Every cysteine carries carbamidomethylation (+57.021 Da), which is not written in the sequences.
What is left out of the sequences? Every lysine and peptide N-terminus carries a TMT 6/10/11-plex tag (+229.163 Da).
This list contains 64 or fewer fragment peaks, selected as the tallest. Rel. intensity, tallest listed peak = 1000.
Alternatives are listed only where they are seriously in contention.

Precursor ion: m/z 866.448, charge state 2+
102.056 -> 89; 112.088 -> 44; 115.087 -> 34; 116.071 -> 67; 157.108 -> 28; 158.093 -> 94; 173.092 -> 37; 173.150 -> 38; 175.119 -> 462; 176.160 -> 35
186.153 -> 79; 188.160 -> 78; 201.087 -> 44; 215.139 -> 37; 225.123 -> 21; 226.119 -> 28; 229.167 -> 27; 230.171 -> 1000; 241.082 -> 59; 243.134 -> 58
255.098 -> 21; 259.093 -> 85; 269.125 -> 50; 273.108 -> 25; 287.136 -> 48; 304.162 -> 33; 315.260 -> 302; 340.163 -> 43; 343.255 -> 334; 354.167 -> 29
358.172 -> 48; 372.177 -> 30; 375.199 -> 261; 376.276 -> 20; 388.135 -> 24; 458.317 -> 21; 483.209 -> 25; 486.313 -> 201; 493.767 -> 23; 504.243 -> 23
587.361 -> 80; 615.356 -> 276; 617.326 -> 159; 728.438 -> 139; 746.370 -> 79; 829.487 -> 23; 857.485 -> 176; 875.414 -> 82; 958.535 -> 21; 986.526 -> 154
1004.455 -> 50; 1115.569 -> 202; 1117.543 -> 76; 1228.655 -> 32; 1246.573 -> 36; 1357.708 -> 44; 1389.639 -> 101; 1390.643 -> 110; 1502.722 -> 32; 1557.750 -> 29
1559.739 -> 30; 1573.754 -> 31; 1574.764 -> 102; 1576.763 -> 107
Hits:
1. IE(me)ELEEEIEAER | 45%
2. IE(me)ELEEELEAER | 45%
The sequence fits with Ile and with Leu.
Measured neutral mass: 1730.881 Da
Peak assignments, assuming the first: 102.056 = immonium E, 112.088 = immonium R-NH3, 157.108 = y1-H2O, 158.093 = y1-NH3, 173.092 = int EA-CO, 175.119 = y1, 201.087 = int EA, 215.139 = int EL-CO, 225.123 = int EL-H2O, 230.171 = cleaved tag, 241.082 = int EE-H2O, 243.134 = int EL, 255.098 = int E(me)E-H2O, 259.093 = int EE, 273.108 = int E(me)E, 287.136 = y2-NH3, 304.162 = y2, 315.260 = a1, 343.255 = b1, 354.167 = int ELE-H2O, 358.172 = y3-NH3, 372.177 = int ELE, 375.199 = y3, 388.135 = int EEE, 458.317 = a2, 486.313 = b2, 504.243 = y4, 587.361 = a3, 615.356 = b3, 617.326 = y5, 728.438 = b4, 746.370 = y6, 829.487 = a5, 857.485 = b5, 875.414 = y7, 958.535 = a6, 986.526 = b6, 1004.455 = y8, 1115.569 = b7, 1117.543 = y9, 1228.655 = b8, 1246.573 = y10, 1357.708 = b9, 1389.639 = y11, 1390.643 = y11 13C

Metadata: This one is from Mus musculus. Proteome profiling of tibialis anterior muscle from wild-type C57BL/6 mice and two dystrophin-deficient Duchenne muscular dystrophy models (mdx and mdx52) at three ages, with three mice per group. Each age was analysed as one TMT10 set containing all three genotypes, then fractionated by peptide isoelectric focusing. Recorded for this sample: strain: C57BL/6 background; material: tibialis anterior muscle; health: mixed: healthy and Duchenne muscular dystrophy models; time: 80 weeks of age; multiplexed genotypes: wild type, mdx, mdx52 (3 mice each); fraction: IEF fraction 01. Peptides were produced with trypsin as the protease. Fragmentation: HCD; instrument: Q Exactive.